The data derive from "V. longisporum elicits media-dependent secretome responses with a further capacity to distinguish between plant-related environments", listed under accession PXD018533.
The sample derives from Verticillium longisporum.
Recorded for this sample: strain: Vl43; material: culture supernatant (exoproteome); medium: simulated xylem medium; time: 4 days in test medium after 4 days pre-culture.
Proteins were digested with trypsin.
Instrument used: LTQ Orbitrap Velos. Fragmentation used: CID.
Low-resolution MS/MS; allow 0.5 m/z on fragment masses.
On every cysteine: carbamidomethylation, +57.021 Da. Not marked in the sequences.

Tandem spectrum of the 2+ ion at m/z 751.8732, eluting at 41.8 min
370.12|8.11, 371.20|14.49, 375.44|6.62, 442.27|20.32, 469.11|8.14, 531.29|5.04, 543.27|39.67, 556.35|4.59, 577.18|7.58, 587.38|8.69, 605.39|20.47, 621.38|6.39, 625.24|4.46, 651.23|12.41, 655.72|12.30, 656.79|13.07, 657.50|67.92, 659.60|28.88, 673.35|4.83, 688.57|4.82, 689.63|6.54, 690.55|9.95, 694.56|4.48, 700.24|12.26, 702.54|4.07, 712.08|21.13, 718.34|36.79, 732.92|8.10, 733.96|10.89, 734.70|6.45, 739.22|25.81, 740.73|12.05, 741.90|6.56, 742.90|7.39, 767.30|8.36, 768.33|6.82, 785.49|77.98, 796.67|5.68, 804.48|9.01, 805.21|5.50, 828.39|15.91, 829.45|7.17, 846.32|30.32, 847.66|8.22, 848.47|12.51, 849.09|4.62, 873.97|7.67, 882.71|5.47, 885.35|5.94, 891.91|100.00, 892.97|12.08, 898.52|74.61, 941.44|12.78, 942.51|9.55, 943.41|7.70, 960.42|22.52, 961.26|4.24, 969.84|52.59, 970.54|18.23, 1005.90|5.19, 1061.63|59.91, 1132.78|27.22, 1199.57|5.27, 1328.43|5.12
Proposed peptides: {"SPWAYLQNPAAER": 0.99}
PTMs: none
Error: +0.3 ppm
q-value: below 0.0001
Precursor neutral mass: 1501.732 Da
Stretches of unproven order: S1-W3, P9-A10, E12-R13
Peak labels: b3 at 371.20, y3 at 375.44, b4 at 442.27, y9++ at 531.29, y5 at 543.27, a5 at 577.18, b5-H2O at 587.38, b5 at 605.39, y6 at 657.50, b6 at 718.34, precursor-H2O++ at 742.90, y7 at 785.49, b7-H2O at 828.39, b7 at 846.32, y8 at 898.52, b8 at 960.42, b8 M+1 at 961.26, y9 at 1061.63, y10 at 1132.78, b11 at 1199.57